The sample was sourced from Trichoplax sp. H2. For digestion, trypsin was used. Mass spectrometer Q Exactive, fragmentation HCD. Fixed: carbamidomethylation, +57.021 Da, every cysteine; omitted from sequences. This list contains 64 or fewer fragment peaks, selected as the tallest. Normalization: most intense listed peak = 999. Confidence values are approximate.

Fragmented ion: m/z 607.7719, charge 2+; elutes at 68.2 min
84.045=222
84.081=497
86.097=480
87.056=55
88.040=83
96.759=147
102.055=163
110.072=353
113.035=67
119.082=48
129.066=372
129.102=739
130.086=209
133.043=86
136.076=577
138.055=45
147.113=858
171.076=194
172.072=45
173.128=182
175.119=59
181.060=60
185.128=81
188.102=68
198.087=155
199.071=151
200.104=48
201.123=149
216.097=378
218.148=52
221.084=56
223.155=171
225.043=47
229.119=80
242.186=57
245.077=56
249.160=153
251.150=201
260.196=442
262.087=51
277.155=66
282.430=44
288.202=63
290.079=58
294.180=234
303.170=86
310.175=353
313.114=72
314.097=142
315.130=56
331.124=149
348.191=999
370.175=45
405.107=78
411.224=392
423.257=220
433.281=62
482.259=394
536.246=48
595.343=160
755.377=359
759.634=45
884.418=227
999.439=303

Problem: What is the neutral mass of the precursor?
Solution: In daltons, 1213.529, from (m/z − 1.00728) × 2.

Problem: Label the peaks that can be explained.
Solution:
mz,ion
84.045,Imm-E-H2O
84.081,Imm-K-NH3
86.097,Imm-L/I
87.056,Imm-N
88.040,Imm-D
102.055,Imm-E
129.102,y1-H2O
130.086,y1-NH3
133.043,Imm-C(cam)
136.076,Imm-Y
147.113,y1
185.128,internal-IA
188.102,a2
198.087,b2-H2O
199.071,b2-NH3
216.097,b2
245.077,internal-DE
262.087,internal-EC-CO
290.079,internal-EC
310.175,y2
313.114,b3-H2O
314.097,b3-NH3
331.124,b3
405.107,internal-DEC
411.224,y3
482.259,y4
595.343,y5
755.377,y6
884.418,y7
999.439,y8

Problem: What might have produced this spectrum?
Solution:
#1 TNDECIATYK [0.99]

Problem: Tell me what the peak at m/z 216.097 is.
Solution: m/z 216.097 is assigned as b2, that is, the first 2 residues (TN), charge 1+.

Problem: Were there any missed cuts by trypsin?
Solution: None.

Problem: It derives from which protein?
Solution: tRNA-binding domain-containing protein (TRIADDRAFT_20863, B3RNJ1, Trichoplax adhaerens), residues 274 to 283.

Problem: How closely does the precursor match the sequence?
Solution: Theory gives m/z 607.7715; the error is then +0.6 ppm.